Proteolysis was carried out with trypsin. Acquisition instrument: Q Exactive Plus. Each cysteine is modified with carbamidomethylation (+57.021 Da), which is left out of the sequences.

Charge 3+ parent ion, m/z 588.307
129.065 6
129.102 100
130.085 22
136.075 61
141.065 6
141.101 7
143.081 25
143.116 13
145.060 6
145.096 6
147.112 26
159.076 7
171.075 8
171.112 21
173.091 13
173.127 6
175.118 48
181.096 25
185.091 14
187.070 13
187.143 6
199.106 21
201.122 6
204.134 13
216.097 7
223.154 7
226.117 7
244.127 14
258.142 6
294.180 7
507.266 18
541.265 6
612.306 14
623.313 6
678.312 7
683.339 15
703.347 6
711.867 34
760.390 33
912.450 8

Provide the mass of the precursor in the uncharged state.
Result 1761.899 Da; calc: (m/z − 1.00728) × 3.

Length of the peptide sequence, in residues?
17 amino acid residues.

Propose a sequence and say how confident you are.
  AATPPTLAQTQAAHEQK (confidence 0.99)

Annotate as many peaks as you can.
- y1 +K, 147.112
- y4 +HEQ, 541.265
- y5 +A, 612.306
- y6 +A, 683.339
- y8 +TQ, 912.450
- y13++, 711.867
- y14++ +P, 760.390
- y14+++, 507.266
- b2 +AA, 143.081
- b3 +T, 244.127
- y1-H2O, 129.102
- y1-NH3, 130.085
- y2-NH3, 258.142
- y13-NH3++, 703.347
- b3-H2O, 226.117